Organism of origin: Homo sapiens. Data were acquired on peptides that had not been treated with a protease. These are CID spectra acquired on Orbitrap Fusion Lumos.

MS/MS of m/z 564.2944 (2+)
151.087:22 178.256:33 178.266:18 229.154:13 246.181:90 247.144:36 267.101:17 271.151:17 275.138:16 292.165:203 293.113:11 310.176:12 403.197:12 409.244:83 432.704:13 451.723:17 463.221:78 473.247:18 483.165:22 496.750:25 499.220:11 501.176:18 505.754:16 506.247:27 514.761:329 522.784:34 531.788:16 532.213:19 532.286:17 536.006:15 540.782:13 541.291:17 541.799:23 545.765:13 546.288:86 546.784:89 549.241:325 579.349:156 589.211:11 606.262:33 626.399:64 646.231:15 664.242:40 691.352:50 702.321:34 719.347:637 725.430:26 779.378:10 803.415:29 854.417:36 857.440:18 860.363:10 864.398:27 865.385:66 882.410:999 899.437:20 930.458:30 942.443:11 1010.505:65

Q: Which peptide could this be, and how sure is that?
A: NRYDGIYKV
Chance of being right: 0.99

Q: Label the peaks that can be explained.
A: 882.410 b(7), 719.347 b(6), 549.241 b(4), 292.165 int. YK, 579.349 y(5), 246.181 y(2), 409.244 y(3), 865.385 b(7)-NH3, 1010.505 b(8), 691.352 a(6), 854.417 a(7), 702.321 b(6)-NH3, 606.262 b(5), 864.398 b(7)-H2O, 496.750 b(8)-H2O²⁺, 532.213 b(4)-NH3, 857.440 y(7), 271.151 b(2), 505.754 b(8)²⁺, 432.704 b(7)-H2O²⁺, 229.154 y(2)-NH3

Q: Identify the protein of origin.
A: E3 ubiquitin-protein ligase UHRF1 (UHRF1, Q96T88), residues 553 to 561 (not unique: other genes encoding it, 1).

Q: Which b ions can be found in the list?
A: b2, b4, b5, b6, b7 and b8.

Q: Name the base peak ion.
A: The ion at m/z 882.410 is b(7), corresponding to the first 7 residues (NRYDGIY), charge 1+.